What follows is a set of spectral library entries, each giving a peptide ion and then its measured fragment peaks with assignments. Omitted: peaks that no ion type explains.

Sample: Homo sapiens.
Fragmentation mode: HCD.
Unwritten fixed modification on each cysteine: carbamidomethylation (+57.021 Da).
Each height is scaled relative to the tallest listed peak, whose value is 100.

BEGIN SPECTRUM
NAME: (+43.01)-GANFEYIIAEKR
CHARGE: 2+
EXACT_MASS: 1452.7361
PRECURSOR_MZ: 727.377
120.081   21.2 F immonium
136.076   14.2 Y immonium
144.077   7.6 a2
172.072   26.0 b2
175.119   40.0 y1
186.087   14.4 internal-AN
234.124   16.6 internal-NF-CO
249.124   7.2 internal-FE-CO
258.120   9.4 a3
262.120   5.4 internal-NF
277.119   8.5 internal-FE
286.115   41.7 b3
303.214   29.2 y2
391.164   9.1 internal-NFE
432.256   9.1 y3
433.183   27.4 b4
486.268   7.4 y4-NH3
503.294   32.0 y4
545.198   10.1 b5-NH3
562.226   18.7 b5
616.377   44.8 y5
729.463   53.8 y6
892.525   100.0 y7
1003.560   9.7 y8-H2O
1021.568   74.0 y8
1151.612   7.9 y9-NH3
1168.633   39.2 y9
1282.675   9.7 y10
END SPECTRUM
Estimated probability: 99%

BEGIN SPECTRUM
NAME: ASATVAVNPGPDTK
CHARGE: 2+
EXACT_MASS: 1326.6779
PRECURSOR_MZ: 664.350
129.103   18.1 y1-H2O
130.088   9.5 y1-NH3
147.114   16.1 y1
155.081   9.2 internal-PG
159.078   10.7 b2
171.112   6.8 internal-VA
173.093   11.5 internal-AT
201.125   7.7 internal-TV
212.103   14.5 b3-H2O
313.152   40.0 b4-H2O
412.221   19.4 b5-H2O
460.245   10.2 y4
517.265   10.0 y5
614.320   100.0 y6
728.359   37.1 y7
827.435   36.3 y8
898.464   60.2 y9
997.536   40.8 y10
END SPECTRUM
Estimated probability: 99%

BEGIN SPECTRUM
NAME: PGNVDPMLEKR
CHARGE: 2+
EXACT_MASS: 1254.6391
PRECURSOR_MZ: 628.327
127.087   2.2 a2
155.081   8.2 b2
172.072   2.6 internal-GN
175.119   10.3 y1
186.124   4.1 internal-NV-CO
214.119   2.1 internal-NV
229.101   1.9 internal-PM
241.130   2.1 a3
269.124   28.5 b3
303.213   14.4 y2
329.145   2.1 internal-NVD
340.198   17.3 a4
351.166   2.7 b4-NH3
368.192   11.2 b4
386.168   2.1 internal-GNVD
387.219   3.5 y6 2+
432.257   2.4 y3
444.734   1.5 y7 2+
455.224   1.4 a5
466.192   6.6 b5-NH3
471.227   1.8 internal-PMLE
483.219   31.5 b5
545.340   2.3 y4
551.293   2.3 y9 2+
579.802   3.0 y10 2+
599.323   1.8 internal-PMLEK
619.814   4.6 parent-NH3 2+
676.383   2.4 y5
755.426   1.3 y6-H2O
756.406   3.7 y6-NH3
773.433   100.0 y6
870.448   1.5 y7-H2O
871.439   1.4 y7-NH3
888.459   22.0 y7
953.441   1.5 b9
987.524   6.3 y8
1101.573   4.2 y9
1141.564   1.6 y10-NH3
1158.589   8.1 y10
END SPECTRUM
Estimated probability: 99%